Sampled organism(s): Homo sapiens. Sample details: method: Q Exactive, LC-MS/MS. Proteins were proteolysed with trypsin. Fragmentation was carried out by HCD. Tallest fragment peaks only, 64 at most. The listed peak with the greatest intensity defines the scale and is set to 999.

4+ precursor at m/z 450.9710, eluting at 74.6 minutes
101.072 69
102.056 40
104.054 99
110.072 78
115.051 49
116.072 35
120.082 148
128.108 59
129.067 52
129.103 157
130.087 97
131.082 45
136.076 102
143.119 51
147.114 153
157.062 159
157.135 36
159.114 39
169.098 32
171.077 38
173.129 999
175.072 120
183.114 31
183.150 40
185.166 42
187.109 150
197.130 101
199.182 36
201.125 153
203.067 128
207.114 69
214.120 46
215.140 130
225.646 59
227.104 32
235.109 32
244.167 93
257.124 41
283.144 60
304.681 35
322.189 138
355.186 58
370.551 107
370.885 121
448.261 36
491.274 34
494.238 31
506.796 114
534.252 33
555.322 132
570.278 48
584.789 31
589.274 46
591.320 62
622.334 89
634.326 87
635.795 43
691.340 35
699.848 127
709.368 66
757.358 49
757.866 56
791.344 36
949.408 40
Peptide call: SLSDMVRSDTSGDFRK [very strong, 99%]
Modified residues: none | Formula: C73H121N23O28S | Precursor error: +4.3 ppm | Bond coverage: 9 of 15 | Protein match: Annexin A13 (ANXA13, P27216) | Protein positions: 294-309 | Taxon: Homo sapiens
Peaks accounted for: immonium M at 104.054, immonium F at 120.082, y1-H2O at 129.103, y1-NH3 at 130.087, y1 at 147.114, a2 at 173.129, int. SD-CO at 175.072, b2-H2O at 183.114, b2 at 201.125, int. SD at 203.067, y3++ at 225.646, y6++ at 355.186, y14+++ at 534.252, y10++ at 584.789, y5 at 622.334, y11++ at 634.326, y12-NH3++ at 691.340, y12++ at 699.848, y6 at 709.368, y13++ at 757.358, y13++ isotope at 757.866